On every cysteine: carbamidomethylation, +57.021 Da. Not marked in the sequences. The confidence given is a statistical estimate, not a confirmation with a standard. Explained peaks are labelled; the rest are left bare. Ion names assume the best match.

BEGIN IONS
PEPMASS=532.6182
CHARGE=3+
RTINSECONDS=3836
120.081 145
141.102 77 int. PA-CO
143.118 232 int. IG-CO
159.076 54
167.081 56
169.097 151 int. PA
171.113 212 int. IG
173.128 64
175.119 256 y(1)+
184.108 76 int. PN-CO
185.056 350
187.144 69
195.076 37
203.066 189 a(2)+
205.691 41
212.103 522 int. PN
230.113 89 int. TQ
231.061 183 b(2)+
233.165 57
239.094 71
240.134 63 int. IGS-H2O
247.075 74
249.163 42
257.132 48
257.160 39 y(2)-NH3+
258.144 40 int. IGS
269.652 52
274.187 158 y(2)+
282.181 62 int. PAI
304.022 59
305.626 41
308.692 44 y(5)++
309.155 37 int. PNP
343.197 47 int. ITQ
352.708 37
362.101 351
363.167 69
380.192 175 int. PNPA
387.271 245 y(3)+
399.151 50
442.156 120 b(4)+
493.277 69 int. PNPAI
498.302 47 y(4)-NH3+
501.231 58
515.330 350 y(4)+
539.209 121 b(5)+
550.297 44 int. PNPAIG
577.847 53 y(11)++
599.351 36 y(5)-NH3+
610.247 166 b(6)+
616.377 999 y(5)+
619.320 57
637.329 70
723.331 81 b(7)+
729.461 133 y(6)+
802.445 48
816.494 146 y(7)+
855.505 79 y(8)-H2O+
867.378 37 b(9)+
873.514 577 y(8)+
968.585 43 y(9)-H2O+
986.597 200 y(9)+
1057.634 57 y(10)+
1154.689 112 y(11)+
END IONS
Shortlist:
* DDPNPAIGSITQLVR (confident, 99%)
Molecular formula: C68H114N20O24
Mass error: +0.8 ppm
Intensity explained: 76%
Bond coverage: 12 of 14
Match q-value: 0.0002
Protein's organism: Homo sapiens
Precursor neutral mass: 1594.833 Da
Order taken from the database: P3-N4

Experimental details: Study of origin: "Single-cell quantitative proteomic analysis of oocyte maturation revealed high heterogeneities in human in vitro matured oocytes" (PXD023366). The sample was prepared from Homo sapiens. Sample conditions: material: oocyte (single cell); time: metaphase II; treatment: in vitro maturation. The sample was digested using trypsin. The fragmentation method was HCD, and the measurements were made on Q Exactive HF.